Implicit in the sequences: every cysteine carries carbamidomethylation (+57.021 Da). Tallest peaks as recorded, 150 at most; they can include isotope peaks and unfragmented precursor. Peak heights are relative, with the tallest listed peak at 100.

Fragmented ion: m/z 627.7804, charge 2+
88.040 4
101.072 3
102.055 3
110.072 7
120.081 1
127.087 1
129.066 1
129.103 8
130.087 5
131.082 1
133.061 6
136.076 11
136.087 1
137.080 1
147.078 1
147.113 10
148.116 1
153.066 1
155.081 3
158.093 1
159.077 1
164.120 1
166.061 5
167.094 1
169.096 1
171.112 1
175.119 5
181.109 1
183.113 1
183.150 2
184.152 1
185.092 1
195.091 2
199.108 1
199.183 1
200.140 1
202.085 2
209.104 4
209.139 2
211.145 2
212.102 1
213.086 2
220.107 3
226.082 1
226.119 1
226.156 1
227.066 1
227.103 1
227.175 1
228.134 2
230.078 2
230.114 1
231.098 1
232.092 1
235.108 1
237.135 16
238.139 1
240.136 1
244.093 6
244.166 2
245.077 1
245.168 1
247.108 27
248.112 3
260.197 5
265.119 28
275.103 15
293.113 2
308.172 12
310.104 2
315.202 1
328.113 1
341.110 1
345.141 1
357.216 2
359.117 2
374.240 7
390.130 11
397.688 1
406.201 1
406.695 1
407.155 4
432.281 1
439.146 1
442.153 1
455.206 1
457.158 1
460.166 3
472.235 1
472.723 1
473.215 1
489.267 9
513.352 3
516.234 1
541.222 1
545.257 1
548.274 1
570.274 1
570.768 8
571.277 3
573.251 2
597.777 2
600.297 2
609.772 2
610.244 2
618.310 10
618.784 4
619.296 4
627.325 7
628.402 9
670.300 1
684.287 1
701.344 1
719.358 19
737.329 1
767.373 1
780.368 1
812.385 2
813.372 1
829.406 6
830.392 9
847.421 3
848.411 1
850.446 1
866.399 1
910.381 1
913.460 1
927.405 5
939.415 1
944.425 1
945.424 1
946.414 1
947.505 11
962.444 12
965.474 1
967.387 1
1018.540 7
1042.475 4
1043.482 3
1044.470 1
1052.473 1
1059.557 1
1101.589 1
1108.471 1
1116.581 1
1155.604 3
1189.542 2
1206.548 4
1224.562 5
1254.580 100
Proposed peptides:
#1 EYDQTEDNIK, 0.99
PTMs: none
Elemental formula: C52H79N13O23
Error: +4.0 ppm
Share of listed intensity explained: 35%
Observed mass: 1253.546 Da
Residues the ladder does not order: E1-Y2
Peak labels: 147.113 -> y1, 260.197 -> y2, 374.240 -> y3, 489.267 -> y4, 618.310 -> y5, 719.358 -> y6, 847.421 -> y7, 962.444 -> y8, 293.113 -> b2, 129.103 -> y1-H2O, 130.087 -> y1-NH3, 357.216 -> y3-NH3, 600.297 -> y5-H2O, 701.344 -> y6-H2O, 829.406 -> y7-H2O, 830.392 -> y7-NH3, 944.425 -> y8-H2O, 945.424 -> y8-NH3, 472.723 -> y8-H2O^2+, 473.215 -> y8-NH3^2+, 1108.471 -> y9-NH3, 275.103 -> b2-H2O, 390.130 -> b3-H2O, 102.055 -> a1, 265.119 -> a2, 345.141 -> int DQT, 407.155 -> int YDQ, 460.166 -> int TEDN, 88.040 -> Imm-D, 101.072 -> Imm-Q, 136.076 -> Imm-Y, 137.080 -> Imm-Y 13C, 148.116 -> y1 13C

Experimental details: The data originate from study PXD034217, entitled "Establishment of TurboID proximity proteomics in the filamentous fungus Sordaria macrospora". The sample was taken from Sordaria macrospora. Conditions of this sample: material: mycelium; medium: Sordaria Westergaard's medium with 50 nM biotin and 40 mg/L arginine; time: 4 days growth; treatment: biotin boost 10 µM, 30 min; extract: biotin affinity purification (Strep-Tactin). Protease: trypsin. Data acquired on Q Exactive HF. Where isotope peaks gave a fragment's charge, it was converted to its singly charged m/z.